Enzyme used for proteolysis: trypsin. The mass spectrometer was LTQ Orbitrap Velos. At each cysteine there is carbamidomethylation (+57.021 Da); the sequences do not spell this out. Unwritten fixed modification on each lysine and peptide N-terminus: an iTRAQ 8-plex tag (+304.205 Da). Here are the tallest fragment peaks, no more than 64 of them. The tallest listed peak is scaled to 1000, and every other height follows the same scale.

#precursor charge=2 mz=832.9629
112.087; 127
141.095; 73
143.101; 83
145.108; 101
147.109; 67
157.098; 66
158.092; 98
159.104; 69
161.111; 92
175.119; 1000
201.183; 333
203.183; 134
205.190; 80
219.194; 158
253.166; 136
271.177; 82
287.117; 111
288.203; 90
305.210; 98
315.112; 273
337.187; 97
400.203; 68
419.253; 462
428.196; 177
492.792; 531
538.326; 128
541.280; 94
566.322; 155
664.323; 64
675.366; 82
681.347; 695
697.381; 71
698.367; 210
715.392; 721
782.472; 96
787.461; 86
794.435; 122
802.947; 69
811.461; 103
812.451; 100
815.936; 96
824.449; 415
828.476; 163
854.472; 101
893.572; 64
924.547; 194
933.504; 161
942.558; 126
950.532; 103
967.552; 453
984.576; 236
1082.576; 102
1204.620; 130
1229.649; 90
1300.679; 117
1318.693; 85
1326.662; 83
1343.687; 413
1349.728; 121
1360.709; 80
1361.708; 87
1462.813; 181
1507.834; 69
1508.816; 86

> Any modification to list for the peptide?
None.

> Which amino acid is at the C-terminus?
Residue: arginine (R).

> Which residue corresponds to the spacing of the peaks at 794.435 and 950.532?
A gap of 156.097 fits arginine (R), residue mass 156.101.

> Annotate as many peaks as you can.
175.119 = y1+ | 288.203 = y2+ | 715.392 = y6+ | 984.576 = y8+ | 492.792 = y8++ | 419.253 = b1+ | 566.322 = b2+ | 681.347 = b3+ | 794.435 = b4+ | 950.532 = b5+ | 158.092 = y1-NH3+ | 271.177 = y2-NH3+ | 698.367 = y6-NH3+ | 854.472 = y7-NH3+ | 967.552 = y8-NH3+ | 1082.576 = y9-NH3+ | 1229.649 = y10-NH3+ | 664.323 = b3-NH3+ | 933.504 = b5-NH3+ | 1360.709 = b9-NH3+ | 538.326 = a2+ | 824.449 = prec-NH3++ | 315.112 = internal-PGC | 428.196 = internal-PGCI | 541.280 = internal-PGCII | 112.087 = imm R-NH3 | 305.210 = cleaved tag | 1361.708 = b9-NH3+ 13C

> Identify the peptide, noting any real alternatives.
1. NFDLRPGCIIR 99%

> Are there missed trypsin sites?
No site was missed.

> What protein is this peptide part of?
S-adenosylmethionine synthase (PHATRDRAFT_bd913, B7S466), residues 341 to 351.

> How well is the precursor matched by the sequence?
The calculated value is m/z 832.9640, and the resulting error is -1.4 ppm.